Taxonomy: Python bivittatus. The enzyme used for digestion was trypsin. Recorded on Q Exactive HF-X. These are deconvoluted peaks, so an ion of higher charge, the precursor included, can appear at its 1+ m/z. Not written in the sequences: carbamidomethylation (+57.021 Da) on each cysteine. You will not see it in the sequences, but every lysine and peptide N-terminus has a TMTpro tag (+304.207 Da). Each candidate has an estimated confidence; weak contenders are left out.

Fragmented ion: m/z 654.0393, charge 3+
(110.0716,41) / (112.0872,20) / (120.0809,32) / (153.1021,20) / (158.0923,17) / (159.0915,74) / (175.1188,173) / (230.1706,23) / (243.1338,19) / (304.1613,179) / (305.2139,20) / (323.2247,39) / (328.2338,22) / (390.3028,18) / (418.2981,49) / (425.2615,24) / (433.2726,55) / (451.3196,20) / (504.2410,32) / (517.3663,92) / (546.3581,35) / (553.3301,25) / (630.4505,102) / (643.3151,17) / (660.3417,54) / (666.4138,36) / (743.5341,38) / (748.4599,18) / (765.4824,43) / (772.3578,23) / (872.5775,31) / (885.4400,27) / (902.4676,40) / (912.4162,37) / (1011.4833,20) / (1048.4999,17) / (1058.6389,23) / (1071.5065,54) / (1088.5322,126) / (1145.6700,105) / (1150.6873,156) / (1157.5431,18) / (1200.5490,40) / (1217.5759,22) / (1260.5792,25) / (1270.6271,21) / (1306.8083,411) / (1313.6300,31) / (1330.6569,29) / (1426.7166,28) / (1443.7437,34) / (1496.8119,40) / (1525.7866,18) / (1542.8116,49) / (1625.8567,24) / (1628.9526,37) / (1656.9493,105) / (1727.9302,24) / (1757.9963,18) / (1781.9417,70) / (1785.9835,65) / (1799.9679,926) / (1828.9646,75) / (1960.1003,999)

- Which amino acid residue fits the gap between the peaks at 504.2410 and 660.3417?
  The spacing comes out at 156.1007. That corresponds to arginine (R), residue mass 156.1011.

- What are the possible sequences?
  LVILEGELERAEER
P(correct): 99%

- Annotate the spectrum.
    112.0872 Imm-R-NH3
  158.0923 y1-NH3
  175.1188 y1
  304.1613 y2
  305.2139 whole tag
  390.3028 a1
  418.2981 b1
  504.2410 y4
  517.3663 b2
  630.4505 b3
  643.3151 y5-NH3
  660.3417 y5
  743.5341 b4
  772.3578 y6-NH3
  872.5775 b5
  885.4400 y7-NH3
  902.4676 y7
  1058.6389 b7
  1071.5065 y9-NH3
  1088.5322 y9
  1200.5490 y10-NH3
  1217.5759 y10
  1313.6300 y11-NH3
  1330.6569 y11
  1426.7166 y12-NH3
  1443.7437 y12
  1525.7866 y13-NH3
  1542.8116 y13
  1628.9526 a12
  1656.9493 b12
  1757.9963 a13
  1785.9835 b13
  1960.1003 parent

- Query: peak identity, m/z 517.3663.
  You are looking at b2 at m/z 517.3663, which corresponds to the first 2 residues (LV), charge 1+.